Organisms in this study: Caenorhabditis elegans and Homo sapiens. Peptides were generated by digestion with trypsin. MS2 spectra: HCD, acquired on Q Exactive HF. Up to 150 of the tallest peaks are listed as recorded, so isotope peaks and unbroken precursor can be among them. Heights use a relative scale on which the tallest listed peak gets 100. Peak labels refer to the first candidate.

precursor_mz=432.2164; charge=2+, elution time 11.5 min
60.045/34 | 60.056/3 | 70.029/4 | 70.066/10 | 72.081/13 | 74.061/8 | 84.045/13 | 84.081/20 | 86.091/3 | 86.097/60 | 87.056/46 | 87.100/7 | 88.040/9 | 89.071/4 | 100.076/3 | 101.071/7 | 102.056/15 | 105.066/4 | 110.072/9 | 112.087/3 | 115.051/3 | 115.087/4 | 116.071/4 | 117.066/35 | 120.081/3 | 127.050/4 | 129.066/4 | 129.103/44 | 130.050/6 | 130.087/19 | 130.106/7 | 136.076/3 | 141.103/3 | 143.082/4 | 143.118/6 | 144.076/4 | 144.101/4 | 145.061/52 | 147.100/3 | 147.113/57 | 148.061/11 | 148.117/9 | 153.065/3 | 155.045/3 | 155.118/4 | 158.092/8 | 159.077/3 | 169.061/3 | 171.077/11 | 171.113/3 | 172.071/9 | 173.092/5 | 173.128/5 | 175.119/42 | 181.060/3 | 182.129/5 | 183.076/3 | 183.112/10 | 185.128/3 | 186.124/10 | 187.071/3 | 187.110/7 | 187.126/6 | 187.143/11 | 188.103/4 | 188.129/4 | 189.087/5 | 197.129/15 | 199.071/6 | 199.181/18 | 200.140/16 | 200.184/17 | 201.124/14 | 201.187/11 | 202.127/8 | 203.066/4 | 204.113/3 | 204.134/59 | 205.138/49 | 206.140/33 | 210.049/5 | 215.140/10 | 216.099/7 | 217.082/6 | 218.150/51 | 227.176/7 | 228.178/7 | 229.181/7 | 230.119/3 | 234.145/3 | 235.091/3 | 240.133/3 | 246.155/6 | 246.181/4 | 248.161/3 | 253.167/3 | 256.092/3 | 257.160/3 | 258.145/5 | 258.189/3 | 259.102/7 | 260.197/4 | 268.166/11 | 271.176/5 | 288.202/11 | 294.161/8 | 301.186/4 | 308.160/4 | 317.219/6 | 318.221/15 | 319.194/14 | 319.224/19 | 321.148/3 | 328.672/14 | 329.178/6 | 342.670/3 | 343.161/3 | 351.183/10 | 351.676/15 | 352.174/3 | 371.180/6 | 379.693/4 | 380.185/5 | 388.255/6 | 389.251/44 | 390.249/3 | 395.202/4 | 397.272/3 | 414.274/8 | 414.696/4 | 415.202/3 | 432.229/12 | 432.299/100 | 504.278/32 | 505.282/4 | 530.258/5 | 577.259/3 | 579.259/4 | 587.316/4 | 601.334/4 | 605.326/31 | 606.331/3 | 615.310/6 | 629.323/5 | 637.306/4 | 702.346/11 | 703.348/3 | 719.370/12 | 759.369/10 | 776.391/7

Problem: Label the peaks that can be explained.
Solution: 175.119 y1+, 288.202 y2+, 389.251 y3+, 504.278 y4+, 605.326 y5+, 719.370 y6+, 776.391 y7+, 145.061 b2+, 259.102 b3+, 158.092 y1-NH3+, 271.176 y2-NH3+, 587.316 y5-H2O+, 294.161 y5-H2O++, 702.346 y6-NH3+, 351.183 y6-H2O++, 351.676 y6-NH3++, 759.369 y7-NH3+, 379.693 y7-H2O++, 380.185 y7-NH3++, 127.050 b2-H2O+, 60.045 a1+, 117.066 a2+, 74.061 imm. T, 86.097 imm. L/I, 87.056 imm. N, 88.040 imm. D, 112.087 imm. R-NH3, 87.100 imm. L/I 13C, 505.282 y4+ 13C, 606.331 y5+ 13C, 703.348 y6-NH3+ 13C

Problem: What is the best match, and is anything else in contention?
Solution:
1) SGNTDTLR, probability 0.99

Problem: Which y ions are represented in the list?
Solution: y1, y2, y3, y4, y5, y6 and y7.